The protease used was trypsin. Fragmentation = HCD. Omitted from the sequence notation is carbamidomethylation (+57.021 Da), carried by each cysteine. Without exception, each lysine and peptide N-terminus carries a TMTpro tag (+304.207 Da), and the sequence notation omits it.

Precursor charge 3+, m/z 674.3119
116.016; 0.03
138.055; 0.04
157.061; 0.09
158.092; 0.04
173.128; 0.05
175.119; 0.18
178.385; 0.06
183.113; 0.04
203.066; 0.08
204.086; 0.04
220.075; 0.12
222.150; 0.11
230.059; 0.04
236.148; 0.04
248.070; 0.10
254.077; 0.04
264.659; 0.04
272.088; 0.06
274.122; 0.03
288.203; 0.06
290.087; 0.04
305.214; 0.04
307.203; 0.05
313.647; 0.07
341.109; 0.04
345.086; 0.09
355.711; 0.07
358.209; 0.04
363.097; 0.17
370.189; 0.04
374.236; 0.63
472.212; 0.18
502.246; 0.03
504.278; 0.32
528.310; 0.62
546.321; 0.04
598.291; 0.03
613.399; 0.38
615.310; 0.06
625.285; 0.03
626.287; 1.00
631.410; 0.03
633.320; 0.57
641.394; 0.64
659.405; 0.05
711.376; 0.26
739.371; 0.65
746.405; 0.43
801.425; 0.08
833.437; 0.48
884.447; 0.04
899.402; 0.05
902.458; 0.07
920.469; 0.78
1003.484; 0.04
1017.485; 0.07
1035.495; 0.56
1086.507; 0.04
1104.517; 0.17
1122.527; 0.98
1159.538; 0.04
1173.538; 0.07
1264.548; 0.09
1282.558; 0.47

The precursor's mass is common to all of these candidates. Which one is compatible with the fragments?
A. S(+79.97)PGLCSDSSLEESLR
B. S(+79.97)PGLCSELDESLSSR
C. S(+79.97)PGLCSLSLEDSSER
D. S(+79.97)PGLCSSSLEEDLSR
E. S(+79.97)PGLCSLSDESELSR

A = S(+79.97)PGLCSDSSLEESLR. How many b and y ions match? 14 for A, 8 for B, 8 for C, 8 for D and 9 for E.

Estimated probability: 0.99
Fragment ions:
  175.119 y1 +R
  288.203 y2 +L
  504.278 y4 +ES
  633.320 y5 +E
  746.405 y6 +L
  833.437 y7 +S
  920.469 y8 +S
  1035.495 y9 +D
  1122.527 y10 +S
  1282.558 y11 +C
  472.212 b1 +S(+79.97)
  626.287 b3 +PG
  739.371 b4 +L
  899.402 b5 +C
  158.092 y1-NH3
  358.209 y3-NH3
  615.310 y5-H2O
  902.458 y8-H2O
  1017.485 y9-H2O
  1104.517 y10-H2O
  1264.548 y11-H2O
  528.310 b3-H3PO4
  641.394 b4-H3PO4
  801.425 b5-H3PO4
  1003.484 b7-H3PO4
  598.291 a3
  711.376 a4
  203.066 internal SD
  220.075 internal CS-CO
  230.059 internal CS-H2O
  248.070 internal CS
  274.122 internal LC
  345.086 internal CSD-H2O
  363.097 internal CSD
  305.214 tag ion